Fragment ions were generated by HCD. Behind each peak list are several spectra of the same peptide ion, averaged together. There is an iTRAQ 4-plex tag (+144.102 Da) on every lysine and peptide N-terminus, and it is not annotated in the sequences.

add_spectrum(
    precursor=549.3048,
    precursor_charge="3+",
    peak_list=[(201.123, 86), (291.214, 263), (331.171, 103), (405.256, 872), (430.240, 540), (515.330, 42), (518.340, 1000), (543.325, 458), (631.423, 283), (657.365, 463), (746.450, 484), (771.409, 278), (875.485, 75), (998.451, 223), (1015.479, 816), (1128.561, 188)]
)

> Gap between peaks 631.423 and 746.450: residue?
Here the gap is 115.027, a match for aspartate (D) with its residue mass of 115.027.

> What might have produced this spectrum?
GEVLNNEDILNK
Chance of being right: 99%
Not ruled out: none in contention

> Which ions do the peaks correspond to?
y1 = 291.214 | y2 = 405.256 | y3 = 518.340 | y4 = 631.423 | y5 = 746.450 | y6 = 875.485 | b2 = 331.171 | b3 = 430.240 | b4 = 543.325 | b5 = 657.365 | b6 = 771.409 | b8 = 1015.479 | b9 = 1128.561 | b8-NH3 = 998.451 | a4 = 515.330

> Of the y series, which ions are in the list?
y1, y2, y3, y4, y5 and y6.

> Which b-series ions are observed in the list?
b2, b3, b4, b5, b6, b8 and b9.

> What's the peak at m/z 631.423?
That peak, m/z 631.423, is y4: the last 4 residues (ILNK), charge 1+.